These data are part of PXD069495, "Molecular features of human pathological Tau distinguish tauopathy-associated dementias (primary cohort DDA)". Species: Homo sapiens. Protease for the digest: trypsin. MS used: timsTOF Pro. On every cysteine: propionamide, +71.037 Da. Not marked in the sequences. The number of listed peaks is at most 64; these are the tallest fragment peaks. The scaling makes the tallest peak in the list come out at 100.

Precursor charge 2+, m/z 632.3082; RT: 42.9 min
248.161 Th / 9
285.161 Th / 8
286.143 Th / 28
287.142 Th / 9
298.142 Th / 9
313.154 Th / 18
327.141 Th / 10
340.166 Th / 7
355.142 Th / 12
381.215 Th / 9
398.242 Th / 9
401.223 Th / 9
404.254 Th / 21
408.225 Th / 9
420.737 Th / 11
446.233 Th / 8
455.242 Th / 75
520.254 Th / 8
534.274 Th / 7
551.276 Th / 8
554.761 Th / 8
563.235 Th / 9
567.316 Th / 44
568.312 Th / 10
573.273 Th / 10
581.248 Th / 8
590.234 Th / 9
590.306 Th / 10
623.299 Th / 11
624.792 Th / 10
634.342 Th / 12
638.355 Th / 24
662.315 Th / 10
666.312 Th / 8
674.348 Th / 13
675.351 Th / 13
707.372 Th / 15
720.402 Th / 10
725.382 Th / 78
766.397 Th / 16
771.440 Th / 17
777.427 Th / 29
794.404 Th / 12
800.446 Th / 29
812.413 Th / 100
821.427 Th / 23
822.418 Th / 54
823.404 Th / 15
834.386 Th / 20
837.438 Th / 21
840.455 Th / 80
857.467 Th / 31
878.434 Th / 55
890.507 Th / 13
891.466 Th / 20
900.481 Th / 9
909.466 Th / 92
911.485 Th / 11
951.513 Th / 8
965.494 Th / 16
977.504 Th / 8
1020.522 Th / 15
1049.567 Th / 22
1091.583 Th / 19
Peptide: [Glu->pyro-Glu]-EGWPSSAYGVTK (0.75)
Annotation: 248.16 [y_2], 327.14 [a_3], 355.14 [b_3], 404.25 [y_4], 446.23 [y_9-H2O++], 455.24 [y_9++], 567.32 [y_5], 623.30 [p-H2O++], 638.36 [y_6], 707.37 [y_7-H2O], 725.38 [y_7], 794.40 [y_8-H2O], 812.41 [y_8], 891.47 [y_9-H2O], 909.47 [y_9]